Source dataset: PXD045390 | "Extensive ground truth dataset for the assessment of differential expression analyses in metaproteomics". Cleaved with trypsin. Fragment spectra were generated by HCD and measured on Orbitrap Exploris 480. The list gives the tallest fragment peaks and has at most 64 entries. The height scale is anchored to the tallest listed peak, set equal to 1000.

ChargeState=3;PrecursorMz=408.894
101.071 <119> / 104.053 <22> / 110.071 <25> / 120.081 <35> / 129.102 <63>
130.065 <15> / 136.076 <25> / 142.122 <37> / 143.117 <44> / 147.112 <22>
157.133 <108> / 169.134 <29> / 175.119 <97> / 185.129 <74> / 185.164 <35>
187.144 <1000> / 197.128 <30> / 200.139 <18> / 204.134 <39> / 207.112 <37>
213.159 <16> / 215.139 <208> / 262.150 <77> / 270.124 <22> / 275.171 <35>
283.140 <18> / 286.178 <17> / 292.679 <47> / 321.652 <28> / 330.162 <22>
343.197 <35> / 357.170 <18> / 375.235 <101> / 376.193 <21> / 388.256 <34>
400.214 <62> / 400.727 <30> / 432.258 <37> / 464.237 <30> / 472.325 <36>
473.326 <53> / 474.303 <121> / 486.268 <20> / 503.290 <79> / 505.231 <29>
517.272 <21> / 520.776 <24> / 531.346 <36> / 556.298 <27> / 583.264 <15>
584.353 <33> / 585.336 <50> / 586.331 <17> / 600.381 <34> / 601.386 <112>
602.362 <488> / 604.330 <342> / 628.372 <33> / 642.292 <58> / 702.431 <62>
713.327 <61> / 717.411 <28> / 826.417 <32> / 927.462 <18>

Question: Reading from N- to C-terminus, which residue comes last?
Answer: R = arginine.

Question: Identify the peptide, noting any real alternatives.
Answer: IALTLAHEGSGR
ID confidence: very high
Also possible: n/a

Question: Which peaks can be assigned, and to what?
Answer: H immonium (110.07); a2 (157.13); y1 (175.12); b2 (185.13); y6^2 (321.65); y7^2 (357.17); y4 (376.19); y9^2 (464.24); y5 (505.23); y10^2 (520.78); y11^2 (556.30); y6 (642.29); b7-18 (702.43); y7 (713.33); y8 (826.42); y9 (927.46)
Another precursor seems to contribute: TLTDLAGK (2+, m/z 409.73): y1 (147.11); y2 (204.13); b2 (215.14); y3 (275.17); y4 (388.26); y6 (604.33); y7 (717.41)